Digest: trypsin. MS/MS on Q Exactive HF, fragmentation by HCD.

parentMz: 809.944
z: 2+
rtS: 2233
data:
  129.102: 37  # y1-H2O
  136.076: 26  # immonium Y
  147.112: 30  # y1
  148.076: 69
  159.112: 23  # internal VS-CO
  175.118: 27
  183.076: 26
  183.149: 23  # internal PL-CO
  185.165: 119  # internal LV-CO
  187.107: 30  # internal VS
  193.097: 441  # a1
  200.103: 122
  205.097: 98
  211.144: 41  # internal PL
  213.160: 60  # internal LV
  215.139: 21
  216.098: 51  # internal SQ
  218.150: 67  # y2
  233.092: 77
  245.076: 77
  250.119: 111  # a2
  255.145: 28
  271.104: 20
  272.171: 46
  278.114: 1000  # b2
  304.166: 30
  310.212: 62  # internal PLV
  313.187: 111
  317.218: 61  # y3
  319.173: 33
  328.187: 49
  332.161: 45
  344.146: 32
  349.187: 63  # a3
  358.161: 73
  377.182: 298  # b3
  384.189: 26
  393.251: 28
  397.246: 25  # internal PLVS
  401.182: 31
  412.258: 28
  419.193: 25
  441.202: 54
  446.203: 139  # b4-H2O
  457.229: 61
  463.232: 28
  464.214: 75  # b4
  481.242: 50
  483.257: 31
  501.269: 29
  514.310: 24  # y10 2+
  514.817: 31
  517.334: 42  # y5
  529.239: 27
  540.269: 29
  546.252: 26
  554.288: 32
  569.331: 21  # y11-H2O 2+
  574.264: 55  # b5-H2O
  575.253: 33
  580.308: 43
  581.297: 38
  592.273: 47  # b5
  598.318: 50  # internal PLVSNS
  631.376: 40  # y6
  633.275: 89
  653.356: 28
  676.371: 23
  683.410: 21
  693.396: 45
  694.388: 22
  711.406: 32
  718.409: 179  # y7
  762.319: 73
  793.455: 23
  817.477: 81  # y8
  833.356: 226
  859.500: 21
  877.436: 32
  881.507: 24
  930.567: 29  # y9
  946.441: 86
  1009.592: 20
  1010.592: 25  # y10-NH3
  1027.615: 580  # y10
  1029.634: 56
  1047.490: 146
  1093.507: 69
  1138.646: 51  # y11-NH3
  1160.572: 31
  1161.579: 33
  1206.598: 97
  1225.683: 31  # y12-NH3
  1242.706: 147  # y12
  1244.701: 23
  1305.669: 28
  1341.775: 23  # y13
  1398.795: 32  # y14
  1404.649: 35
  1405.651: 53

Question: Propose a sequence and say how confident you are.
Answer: {"[Carbamidomethyl]-YGVSQPLVSNSIVAK": "very likely"}